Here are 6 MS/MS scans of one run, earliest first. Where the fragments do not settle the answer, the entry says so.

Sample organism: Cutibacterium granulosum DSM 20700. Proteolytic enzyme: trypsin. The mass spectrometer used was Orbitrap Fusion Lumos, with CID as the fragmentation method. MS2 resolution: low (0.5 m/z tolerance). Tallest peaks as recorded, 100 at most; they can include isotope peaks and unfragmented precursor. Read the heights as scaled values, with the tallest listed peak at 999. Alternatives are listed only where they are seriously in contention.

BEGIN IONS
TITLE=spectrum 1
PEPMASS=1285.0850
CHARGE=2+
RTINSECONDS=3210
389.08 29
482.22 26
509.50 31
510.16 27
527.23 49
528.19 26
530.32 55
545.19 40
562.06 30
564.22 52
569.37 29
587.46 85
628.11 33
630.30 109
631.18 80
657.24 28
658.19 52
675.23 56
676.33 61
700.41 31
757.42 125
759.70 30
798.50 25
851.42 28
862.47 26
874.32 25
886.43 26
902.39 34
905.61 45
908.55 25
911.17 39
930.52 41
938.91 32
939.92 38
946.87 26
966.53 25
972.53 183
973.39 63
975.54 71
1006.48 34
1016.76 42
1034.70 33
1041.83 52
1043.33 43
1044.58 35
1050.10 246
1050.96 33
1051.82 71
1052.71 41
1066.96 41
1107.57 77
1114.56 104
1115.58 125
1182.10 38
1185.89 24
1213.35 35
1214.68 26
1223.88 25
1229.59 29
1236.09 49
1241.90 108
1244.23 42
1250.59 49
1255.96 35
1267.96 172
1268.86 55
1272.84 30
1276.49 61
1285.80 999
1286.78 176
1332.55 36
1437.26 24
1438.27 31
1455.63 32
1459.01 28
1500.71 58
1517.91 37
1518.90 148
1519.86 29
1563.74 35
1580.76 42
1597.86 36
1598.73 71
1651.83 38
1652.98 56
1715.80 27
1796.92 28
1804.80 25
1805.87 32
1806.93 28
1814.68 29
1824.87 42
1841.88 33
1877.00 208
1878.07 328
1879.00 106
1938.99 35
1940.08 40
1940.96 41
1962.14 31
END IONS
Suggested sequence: QANM[+15.9949]TMPQYC[+57.0215]VDAASQGLGGLQGR
Match confidence: 0.70
Could also be: QANMTM[+15.9949]PQYC[+57.0215]VDAASQGLGGLQGR 0.25
Source protein: Nucleotide sugar dehydrogenase (H641_03702, U1GK67)
Annotated peaks under the best match: 530.32 [y5] | 545.19 [b5-NH3] | 562.06 [b5] | 569.37 [y6-H2O] | 587.46 [y6] | 675.23 [b6-H2O] | 676.33 [b6-NH3] | 700.41 [y7] | 757.42 [y8] | 938.91 [y18^2] | 972.53 [y10] | 973.39 [y10 iso1] | 1114.56 [y12] | 1185.89 [y22^2] | 1229.59 [y13] | 1455.63 [b12] | 1580.76 [b14-NH3] | 1597.86 [b14] | 1651.83 [y16] | 1877.00 [y18]

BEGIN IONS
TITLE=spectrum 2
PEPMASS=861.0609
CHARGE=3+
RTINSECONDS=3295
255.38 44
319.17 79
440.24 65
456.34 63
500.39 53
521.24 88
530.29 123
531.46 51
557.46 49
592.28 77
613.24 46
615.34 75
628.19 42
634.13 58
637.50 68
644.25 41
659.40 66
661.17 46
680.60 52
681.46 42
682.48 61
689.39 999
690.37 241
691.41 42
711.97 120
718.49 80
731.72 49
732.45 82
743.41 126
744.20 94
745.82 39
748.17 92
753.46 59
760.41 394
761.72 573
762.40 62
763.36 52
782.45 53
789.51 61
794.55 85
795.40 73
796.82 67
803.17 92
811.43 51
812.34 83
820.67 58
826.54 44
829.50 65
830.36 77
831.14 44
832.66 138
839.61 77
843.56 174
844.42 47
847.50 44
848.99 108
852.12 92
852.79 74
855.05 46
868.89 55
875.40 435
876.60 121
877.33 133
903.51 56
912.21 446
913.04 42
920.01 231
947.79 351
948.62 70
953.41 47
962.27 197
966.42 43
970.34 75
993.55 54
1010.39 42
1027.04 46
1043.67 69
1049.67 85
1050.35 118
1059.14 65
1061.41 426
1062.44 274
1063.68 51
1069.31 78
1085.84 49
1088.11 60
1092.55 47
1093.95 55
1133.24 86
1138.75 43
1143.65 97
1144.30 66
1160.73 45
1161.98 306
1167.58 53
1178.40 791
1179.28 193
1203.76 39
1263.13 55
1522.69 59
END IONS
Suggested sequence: LIADAC[+57.0215]VSFDEHC[+57.0215]AYGIEPNTAK
Match confidence: 0.99
Source protein: Fumarate hydratase class II (fumC, U1FE75)
Residues the ladder does not order: A3-A5, E11-Y15, G16-I17, P19-N20, T21-K23
Annotated peaks: 319.17 [y3] | 530.29 [y5] | 531.46 [y5 iso1] | 644.25 [b6] | 659.40 [y6] | 743.41 [b7] | 803.17 [y14^2] | 811.43 [y8-H2O] | 812.34 [b8-H2O or y8-NH3] | 829.50 [y8] | 830.36 [b8] | 877.33 [b15^2] | 920.01 [y16^2] | 962.27 [b17^2] | 1049.67 [y18^2] | 1092.55 [b10] | 1178.40 [y21^2]

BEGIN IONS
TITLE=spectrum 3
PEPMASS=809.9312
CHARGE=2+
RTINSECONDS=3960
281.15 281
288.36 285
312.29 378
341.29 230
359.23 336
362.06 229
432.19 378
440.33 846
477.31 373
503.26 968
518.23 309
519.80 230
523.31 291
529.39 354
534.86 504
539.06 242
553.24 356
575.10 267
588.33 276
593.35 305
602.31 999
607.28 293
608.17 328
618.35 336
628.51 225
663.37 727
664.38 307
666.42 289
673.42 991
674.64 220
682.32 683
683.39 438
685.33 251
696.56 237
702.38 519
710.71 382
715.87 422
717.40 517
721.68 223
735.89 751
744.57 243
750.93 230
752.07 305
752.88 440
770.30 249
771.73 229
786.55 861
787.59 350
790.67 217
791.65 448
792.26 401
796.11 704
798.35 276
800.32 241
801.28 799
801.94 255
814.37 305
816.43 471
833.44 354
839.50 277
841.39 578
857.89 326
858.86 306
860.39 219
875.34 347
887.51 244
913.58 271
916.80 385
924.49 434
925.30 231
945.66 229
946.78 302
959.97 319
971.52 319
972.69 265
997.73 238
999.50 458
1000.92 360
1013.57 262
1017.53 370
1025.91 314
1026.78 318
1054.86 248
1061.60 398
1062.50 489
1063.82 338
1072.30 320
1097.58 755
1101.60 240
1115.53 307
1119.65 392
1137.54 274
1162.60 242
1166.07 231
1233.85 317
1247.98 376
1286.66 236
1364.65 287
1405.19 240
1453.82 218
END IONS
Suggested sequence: SQGLNFSVIAVAEGAR
Match confidence: 0.99
Source protein: ATP-dependent 6-phosphofructokinase (pfkA, U1FCF5)
Residues the ladder does not order: S1-Q2, G3-L4, F6-V8, E13-R16
Annotated peaks: 432.19 [y4] | 503.26 [y5] | 602.31 [y6] | 673.42 [y7] | 702.38 [y14^2] | 786.55 [y8] | 787.59 [y8 iso1] | 801.28 [prec-H2O^2] | 833.44 [b8] | 1017.53 [b10] | 1101.60 [y11-H2O] | 1119.65 [y11] | 1233.85 [y12]

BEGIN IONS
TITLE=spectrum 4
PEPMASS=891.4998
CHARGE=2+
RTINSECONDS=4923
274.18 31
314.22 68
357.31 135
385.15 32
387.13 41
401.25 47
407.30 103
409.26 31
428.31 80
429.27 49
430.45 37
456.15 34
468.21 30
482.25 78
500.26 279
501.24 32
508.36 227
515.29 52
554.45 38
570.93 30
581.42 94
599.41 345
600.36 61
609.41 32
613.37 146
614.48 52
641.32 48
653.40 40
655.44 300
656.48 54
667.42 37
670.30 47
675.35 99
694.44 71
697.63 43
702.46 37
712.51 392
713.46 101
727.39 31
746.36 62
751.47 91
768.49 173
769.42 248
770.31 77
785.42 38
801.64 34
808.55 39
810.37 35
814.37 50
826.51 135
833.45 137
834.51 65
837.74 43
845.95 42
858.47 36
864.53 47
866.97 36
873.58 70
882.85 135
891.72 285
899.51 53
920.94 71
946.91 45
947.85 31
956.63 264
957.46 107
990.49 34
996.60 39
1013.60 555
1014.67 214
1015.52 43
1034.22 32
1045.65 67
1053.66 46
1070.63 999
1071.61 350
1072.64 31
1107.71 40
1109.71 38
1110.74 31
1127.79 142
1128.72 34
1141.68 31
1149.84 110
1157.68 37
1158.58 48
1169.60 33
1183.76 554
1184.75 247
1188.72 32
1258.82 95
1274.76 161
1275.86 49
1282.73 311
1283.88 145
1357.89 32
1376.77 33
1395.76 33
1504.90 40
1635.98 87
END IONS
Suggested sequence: VADTLVIGGGMLFTFLK
Match confidence: 0.99
Source protein: Phosphoglycerate kinase (pgk, U1F9C7)
Residues the ladder does not order: V1-T4, F15-L16
Annotated peaks: 387.13 [b4] | 407.30 [y3] | 482.25 [b5-H2O] | 500.26 [b5] | 501.24 [b5 iso1] | 508.36 [y4] | 581.42 [b6-H2O] | 599.41 [b6] | 600.36 [b6 iso1] | 655.44 [y5] | 656.48 [y5 iso1] | 694.44 [b7-H2O] | 712.51 [b7] | 713.46 [b7 iso1] | 751.47 [b8-H2O or y6-NH3] | 768.49 [y6] | 769.42 [b8] | 770.31 [b8 iso1] | 808.55 [b9-H2O] | 826.51 [b9] | 882.85 [prec-H2O^2] | 899.51 [y7] | 956.63 [y8] | 957.46 [y8 iso1] | 1013.60 [y9] | 1053.66 [y10-NH3] | 1070.63 [y10] | 1071.61 [y10 iso1] | 1109.71 [b12-H2O] | 1110.74 [b12-H2O iso1] | 1127.79 [b12] | 1128.72 [b12 iso1] | 1183.76 [y11] | 1184.75 [y11 iso1] | 1274.76 [b13] | 1275.86 [b13 iso1] | 1282.73 [y12] | 1283.88 [y12 iso1] | 1504.90 [b15-H2O] | 1635.98 [b16]

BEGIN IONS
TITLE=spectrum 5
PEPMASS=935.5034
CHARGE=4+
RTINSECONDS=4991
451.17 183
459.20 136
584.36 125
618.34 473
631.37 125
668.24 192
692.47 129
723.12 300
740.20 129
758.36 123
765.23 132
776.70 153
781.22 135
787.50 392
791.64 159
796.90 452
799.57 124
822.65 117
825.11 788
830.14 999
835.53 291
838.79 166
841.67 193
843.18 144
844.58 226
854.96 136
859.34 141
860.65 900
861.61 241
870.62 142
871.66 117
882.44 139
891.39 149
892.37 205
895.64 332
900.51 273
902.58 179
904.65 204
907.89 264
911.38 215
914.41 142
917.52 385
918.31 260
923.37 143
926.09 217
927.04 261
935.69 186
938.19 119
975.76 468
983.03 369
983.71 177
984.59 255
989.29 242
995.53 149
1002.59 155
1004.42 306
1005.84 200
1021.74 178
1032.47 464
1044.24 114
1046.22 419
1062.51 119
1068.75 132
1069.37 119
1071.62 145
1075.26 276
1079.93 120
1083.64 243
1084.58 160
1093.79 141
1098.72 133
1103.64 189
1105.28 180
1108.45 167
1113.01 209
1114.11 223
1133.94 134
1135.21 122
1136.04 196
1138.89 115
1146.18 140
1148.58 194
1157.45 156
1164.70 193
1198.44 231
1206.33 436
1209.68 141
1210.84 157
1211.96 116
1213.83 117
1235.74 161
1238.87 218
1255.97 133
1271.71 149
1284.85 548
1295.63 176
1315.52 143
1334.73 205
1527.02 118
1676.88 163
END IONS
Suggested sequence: VPVDPIEGIDEAVAGTILTEAGFPAEEHAAIVPAIVK
Match confidence: 0.90
Source protein: Succinate--CoA ligase [ADP-forming] subunit beta (sucC, U1FB21)
Residues the ladder does not order: V1-E11, A14-I17, T19-E20, G22-F23, P24-K37
Annotated peaks: 618.34 [b12^2] | 723.12 [y14^2] | 825.11 [y16^2] | 860.65 [y17^2] | 895.64 [b18^2] | 902.58 [b9-H2O or y27^3] | 975.76 [y19^2] | 1032.47 [y20^2] | 1046.22 [b21^2] | 1164.70 [b11] | 1235.74 [b12] | 1334.73 [b13] | 1676.88 [b17]

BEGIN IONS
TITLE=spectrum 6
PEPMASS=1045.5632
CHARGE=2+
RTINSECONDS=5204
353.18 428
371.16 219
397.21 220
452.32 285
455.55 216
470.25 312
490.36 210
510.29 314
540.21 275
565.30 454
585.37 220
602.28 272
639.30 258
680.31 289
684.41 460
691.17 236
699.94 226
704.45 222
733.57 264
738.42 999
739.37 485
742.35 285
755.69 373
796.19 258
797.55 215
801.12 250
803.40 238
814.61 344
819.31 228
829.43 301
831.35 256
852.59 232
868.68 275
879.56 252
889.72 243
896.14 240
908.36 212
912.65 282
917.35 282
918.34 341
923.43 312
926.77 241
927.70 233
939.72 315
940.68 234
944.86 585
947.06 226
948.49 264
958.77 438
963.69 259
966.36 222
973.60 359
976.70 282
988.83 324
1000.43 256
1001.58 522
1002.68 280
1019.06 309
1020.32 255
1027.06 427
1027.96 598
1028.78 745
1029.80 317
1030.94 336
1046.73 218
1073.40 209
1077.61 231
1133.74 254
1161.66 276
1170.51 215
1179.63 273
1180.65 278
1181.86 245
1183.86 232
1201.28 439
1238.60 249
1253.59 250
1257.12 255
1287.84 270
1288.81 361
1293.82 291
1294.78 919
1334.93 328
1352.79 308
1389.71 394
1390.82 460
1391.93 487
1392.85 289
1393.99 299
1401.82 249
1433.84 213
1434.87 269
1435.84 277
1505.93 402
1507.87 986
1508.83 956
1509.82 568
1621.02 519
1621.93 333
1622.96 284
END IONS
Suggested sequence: EQIVIDVNEQAIVELYSK
Match confidence: 0.90
Source protein: Small ribosomal subunit protein uS4 (rpsD, U1F7U0)
Residues the ladder does not order: E1-Q2, D6-V7, E9-I12, Y16-K18
Annotated peaks: 353.18 [b3-H2O] | 371.16 [b3] | 397.21 [y3] | 452.32 [b4-H2O] | 470.25 [b4] | 510.29 [y4] | 639.30 [y5] | 680.31 [b6-H2O] | 738.42 [y6] | 739.37 [y6 iso1] | 797.55 [b7] | 917.35 [y16^2] | 1161.66 [y10-H2O] | 1179.63 [y10] | 1293.82 [y11] | 1352.79 [b12] | 1433.84 [b13-H2O] | 1434.87 [b13-NH3] | 1435.84 [b13-NH3 iso1] | 1507.87 [y13] | 1508.83 [y13 iso1] | 1621.02 [y14] | 1621.93 [y14 iso1]